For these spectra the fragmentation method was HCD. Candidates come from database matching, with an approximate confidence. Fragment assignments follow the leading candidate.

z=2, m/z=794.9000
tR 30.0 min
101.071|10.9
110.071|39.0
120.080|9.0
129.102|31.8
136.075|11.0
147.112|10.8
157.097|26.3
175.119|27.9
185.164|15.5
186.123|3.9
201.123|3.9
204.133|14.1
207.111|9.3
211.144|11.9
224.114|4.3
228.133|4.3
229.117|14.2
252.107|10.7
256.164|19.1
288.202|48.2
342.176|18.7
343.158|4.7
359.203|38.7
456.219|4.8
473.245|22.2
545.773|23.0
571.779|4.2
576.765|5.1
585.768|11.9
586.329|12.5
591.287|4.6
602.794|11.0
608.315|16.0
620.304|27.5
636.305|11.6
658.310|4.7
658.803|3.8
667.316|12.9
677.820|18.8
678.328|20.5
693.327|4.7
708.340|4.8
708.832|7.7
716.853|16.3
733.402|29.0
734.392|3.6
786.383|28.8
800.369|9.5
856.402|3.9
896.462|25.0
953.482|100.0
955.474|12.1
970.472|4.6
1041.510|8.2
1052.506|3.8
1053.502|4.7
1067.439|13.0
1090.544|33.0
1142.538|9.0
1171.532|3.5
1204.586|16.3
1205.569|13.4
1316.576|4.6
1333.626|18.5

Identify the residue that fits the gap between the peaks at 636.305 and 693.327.
Between the peaks lies a gap of 57.022, matching glycine (G), for which the residue mass is 57.021.

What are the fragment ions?
175.12 = y1+, 359.20 = y3+, 473.25 = y4+, 586.33 = y5+, 733.40 = y6+, 896.46 = y7+, 953.48 = y8+, 1090.54 = y9+, 545.77 = y9++, 1204.59 = y10+, 602.79 = y10++, 1333.63 = y11+, 667.32 = y11++, 716.85 = y12++, 157.10 = b2+, 256.16 = b3+, 636.31 = b6+, 693.33 = b7+, 856.40 = b8+, 342.18 = y3-NH3+, 456.22 = y4-NH3+, 658.31 = y11-H2O++, 658.80 = y11-NH3++, 708.34 = y12-NH3++, 129.10 = a2+, 608.32 = a6+, 786.38 = p-NH3++, 201.12 = internal-VE-CO, 224.11 = internal-NH-CO, 228.13 = internal-LN, 229.12 = internal-VE, 252.11 = internal-NH, 343.16 = internal-VEN, 110.07 = imm(H), 120.08 = imm(F), 136.08 = imm(Y)

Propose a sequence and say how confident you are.
GVVENHGYFLNPSR (0.90)

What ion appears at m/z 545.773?
The signal at m/z 545.773 corresponds to y9++, namely the last 9 residues (HGYFLNPSR), charge 2+.